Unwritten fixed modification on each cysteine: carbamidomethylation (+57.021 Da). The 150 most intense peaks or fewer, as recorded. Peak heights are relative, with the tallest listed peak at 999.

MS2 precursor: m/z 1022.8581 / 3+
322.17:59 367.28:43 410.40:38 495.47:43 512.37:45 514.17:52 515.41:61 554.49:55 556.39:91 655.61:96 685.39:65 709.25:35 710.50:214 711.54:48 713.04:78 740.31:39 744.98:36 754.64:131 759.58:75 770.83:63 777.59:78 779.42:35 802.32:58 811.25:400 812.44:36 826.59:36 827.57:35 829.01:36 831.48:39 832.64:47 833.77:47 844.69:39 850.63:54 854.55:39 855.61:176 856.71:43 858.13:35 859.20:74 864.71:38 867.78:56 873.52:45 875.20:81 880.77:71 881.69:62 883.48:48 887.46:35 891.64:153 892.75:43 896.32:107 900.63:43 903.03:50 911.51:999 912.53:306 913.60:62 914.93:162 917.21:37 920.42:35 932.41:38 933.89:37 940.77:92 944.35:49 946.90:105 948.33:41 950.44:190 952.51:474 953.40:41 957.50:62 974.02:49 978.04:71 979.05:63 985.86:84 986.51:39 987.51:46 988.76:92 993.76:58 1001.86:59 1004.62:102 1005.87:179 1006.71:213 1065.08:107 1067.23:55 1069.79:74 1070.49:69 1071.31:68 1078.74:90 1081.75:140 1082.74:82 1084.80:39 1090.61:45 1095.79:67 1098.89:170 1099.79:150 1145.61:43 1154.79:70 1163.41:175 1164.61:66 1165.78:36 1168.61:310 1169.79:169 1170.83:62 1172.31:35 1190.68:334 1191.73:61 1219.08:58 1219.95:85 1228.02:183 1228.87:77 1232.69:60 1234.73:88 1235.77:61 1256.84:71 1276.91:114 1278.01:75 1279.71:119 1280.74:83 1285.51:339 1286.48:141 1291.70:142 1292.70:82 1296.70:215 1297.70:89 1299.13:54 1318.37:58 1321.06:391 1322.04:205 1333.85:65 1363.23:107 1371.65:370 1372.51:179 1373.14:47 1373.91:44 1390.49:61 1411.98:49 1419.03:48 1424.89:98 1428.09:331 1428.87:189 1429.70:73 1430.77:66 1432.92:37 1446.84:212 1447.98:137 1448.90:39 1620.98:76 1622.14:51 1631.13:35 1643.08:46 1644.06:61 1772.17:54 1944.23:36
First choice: LVLTADEEGKGYGLPVKQSGIPEEFSFR (secure)
Modifications: none
Calculated mass: 3065.5710 Da
Matched intensity: 45%
Bond coverage: 18 of 27
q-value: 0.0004
Taxon: Bacillus subtilis
Order not fixed by the main ion series: L1-V2, G9-Y12, P15-V16, G20-I21, P22-E23, F25-S26, F27-R28
Interpreted peaks: 322.17: y2+ | 556.39: y4+ | 685.39: y5+ | 911.51: y7+ | 1081.75: y9+ | 1168.61: y10+ | 1296.70: y11+ | 1424.89: y12+ | 1620.98: y14+ | 811.25: y14++ | 867.78: y15++ | 896.32: y16++ | 1098.89: y20++ | 1163.41: y21++ | 1228.02: y22++ | 1285.51: y23++ | 1321.06: y24++ | 1371.65: y25++ | 914.93: y25+++ | 1428.09: y26++ | 952.51: y26+++ | 1333.85: b13+ | 1643.08: b16+ | 950.44: b18++ | 993.76: b19++ | 1078.74: b21++ | 1279.71: y11-NH3+ | 1446.84: b14+ or b27++ | 912.53: y7+ iso1 | 1082.74: y9+ iso1 | 1169.79: y10+ iso1 | 1280.74: y11-NH3+ iso1 | 1297.70: y11+ iso1 | 1622.14: y14+ iso1

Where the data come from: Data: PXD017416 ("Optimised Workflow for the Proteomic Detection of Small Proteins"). Source organism: Bacillus subtilis subsp. subtilis str. 168. Conditions of this sample: strain: 168 trp+; material: cells (intracellular proteins); extract: Arg-C digest; method: LTQ Orbitrap Elite, CID. Tandem mass spectra were obtained by CID. Fragment m/z values are accurate only to about 0.5.